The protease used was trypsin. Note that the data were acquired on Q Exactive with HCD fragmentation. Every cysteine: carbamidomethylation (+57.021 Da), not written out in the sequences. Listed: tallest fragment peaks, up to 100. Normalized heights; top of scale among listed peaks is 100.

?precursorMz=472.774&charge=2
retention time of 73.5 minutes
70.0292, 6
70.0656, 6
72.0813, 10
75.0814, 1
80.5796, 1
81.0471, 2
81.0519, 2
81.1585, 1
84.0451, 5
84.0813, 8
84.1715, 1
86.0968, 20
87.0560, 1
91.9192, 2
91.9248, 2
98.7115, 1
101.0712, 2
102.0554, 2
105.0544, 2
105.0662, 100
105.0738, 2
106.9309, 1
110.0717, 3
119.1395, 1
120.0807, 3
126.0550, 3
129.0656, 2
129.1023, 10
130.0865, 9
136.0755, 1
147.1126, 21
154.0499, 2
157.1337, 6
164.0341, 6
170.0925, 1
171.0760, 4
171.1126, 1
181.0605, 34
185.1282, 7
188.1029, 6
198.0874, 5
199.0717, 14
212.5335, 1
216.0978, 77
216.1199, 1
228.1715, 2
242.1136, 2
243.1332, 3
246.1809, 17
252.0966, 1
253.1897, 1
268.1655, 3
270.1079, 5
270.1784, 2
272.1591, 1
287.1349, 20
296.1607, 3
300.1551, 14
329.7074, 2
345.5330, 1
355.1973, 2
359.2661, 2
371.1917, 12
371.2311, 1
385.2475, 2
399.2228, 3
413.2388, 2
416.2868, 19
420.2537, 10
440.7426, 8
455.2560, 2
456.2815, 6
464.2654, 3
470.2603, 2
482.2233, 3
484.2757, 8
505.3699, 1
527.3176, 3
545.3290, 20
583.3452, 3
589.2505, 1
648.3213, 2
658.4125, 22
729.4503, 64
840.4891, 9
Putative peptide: none found
Observed mass: 943.533 Da